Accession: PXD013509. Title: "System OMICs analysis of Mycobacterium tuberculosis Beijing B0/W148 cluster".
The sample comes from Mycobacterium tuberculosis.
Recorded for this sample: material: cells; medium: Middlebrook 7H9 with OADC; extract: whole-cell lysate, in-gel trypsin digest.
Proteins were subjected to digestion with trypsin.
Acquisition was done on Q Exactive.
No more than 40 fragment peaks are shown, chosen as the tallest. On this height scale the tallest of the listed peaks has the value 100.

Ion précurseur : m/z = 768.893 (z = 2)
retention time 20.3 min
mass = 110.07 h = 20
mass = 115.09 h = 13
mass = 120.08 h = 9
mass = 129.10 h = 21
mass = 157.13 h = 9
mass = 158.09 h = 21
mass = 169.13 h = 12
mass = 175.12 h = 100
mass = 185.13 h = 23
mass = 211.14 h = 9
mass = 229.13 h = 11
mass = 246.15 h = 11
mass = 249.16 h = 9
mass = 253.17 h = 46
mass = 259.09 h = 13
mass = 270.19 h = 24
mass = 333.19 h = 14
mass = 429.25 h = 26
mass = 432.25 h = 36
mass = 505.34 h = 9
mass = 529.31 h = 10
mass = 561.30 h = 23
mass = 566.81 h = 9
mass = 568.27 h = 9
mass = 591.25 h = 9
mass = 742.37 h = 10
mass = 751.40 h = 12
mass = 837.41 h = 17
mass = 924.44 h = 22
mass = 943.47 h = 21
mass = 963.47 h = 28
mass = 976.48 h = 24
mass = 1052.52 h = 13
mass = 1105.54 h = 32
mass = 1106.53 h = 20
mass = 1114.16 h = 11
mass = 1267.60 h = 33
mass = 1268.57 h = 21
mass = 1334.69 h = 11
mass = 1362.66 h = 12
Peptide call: LRSQQSFEEVSAR, 99%
Formula: C64H105N21O23; Cleavages seen: 9 of 12; Protein: Heparin-binding hemagglutinin (hbhA, P9WIP9); Species: Mycobacterium tuberculosis; Precursor neutral mass: 1535.771 Da; Order not fixed by the main ion series: L1-R2, S3-Q4, F7-E8
Identified fragments: 120.08 -> imm(F), 158.09 -> y1-NH3, 175.12 -> y1, 229.13 -> y2-NH3, 246.15 -> y2, 253.17 -> b2-NH3, 259.09 -> internal EE, 270.19 -> b2, 333.19 -> y3, 432.25 -> y4, 561.30 -> y5, 837.41 -> y7, 924.44 -> y8, 976.48 -> b8, 1052.52 -> y9, 1105.54 -> b9, 1267.60 -> y11, 1362.66 -> b12